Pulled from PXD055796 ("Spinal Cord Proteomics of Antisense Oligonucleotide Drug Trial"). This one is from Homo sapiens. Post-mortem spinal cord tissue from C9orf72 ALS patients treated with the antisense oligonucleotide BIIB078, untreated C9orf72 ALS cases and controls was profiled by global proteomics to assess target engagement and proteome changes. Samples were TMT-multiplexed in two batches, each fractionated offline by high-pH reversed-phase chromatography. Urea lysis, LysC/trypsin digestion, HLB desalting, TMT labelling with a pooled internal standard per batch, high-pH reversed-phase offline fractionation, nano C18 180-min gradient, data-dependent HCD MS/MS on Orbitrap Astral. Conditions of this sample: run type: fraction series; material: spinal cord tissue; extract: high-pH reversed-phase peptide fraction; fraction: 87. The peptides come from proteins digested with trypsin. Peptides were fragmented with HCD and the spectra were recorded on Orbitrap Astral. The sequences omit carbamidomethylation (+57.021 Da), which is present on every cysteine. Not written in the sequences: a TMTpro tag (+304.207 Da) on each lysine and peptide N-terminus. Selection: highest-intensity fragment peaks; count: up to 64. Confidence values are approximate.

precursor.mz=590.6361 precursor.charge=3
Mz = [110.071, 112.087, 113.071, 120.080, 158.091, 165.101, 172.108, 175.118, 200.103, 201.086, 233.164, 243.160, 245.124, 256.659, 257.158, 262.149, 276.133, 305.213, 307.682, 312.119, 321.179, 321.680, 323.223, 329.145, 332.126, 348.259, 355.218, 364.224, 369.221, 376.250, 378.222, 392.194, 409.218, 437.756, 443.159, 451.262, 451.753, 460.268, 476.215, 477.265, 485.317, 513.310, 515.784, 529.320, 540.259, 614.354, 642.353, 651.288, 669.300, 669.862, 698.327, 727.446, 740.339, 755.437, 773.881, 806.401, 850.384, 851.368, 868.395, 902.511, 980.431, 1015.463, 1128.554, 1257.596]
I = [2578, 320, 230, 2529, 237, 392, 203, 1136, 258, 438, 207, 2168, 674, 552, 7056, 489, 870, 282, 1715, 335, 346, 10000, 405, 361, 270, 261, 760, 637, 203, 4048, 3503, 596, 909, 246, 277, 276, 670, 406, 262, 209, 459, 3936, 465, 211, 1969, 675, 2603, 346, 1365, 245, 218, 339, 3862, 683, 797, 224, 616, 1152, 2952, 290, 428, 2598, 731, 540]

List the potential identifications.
{"AHELFQAEMFSR": "99%"}

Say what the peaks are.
[(110.07, "imm H"), (112.09, "imm R-NH3"), (120.08, "imm F"), (158.09, "y1-NH3"), (172.11, "internal-QA-CO"), (175.12, "y1"), (200.10, "internal-QA"), (201.09, "internal-AE"), (245.12, "y2-NH3"), (257.16, "b2 2+"), (262.15, "y2"), (276.13, "internal-FQ"), (305.21, "cleaved tag"), (321.68, "b3 2+"), (329.15, "internal-QAE"), (332.13, "internal-AEM"), (348.26, "a1"), (369.22, "b4-H2O 2+"), (376.25, "b1"), (378.22, "b4 2+"), (392.19, "y3-NH3"), (409.22, "y3"), (451.75, "b5 2+"), (476.22, "internal-FQAE"), (485.32, "a2"), (513.31, "b2"), (515.78, "b6 2+"), (540.26, "y4"), (614.35, "a3"), (642.35, "b3"), (651.29, "y5-H2O"), (669.30, "y5"), (727.45, "a4"), (740.34, "y6"), (755.44, "b4"), (850.38, "y7-H2O"), (851.37, "y7-NH3"), (868.40, "y7"), (902.51, "b5"), (1015.46, "y8"), (1128.55, "y9"), (1257.60, "y10")]